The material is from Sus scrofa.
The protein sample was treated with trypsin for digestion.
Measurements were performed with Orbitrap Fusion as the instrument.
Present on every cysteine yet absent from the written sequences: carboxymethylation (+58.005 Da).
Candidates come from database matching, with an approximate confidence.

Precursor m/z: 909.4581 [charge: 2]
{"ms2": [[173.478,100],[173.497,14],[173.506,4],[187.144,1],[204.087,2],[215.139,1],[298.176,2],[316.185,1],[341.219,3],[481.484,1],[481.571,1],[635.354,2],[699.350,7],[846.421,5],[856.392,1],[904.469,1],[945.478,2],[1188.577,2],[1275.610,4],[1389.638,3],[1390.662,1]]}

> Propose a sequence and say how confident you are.
  TLTLNSDQVFPM[Oxidation]NPPK (99%)

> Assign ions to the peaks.
a2+: 187.144
b2+: 215.139
b3-H2O+: 298.176
b3+: 316.185
y3+: 341.219
y6-CH4SO+: 635.354
y6+: 699.350
y7+: 846.421
b8-NH3+: 856.392
y8+: 945.478
y10+: 1188.577
y11+: 1275.610
y12+: 1389.638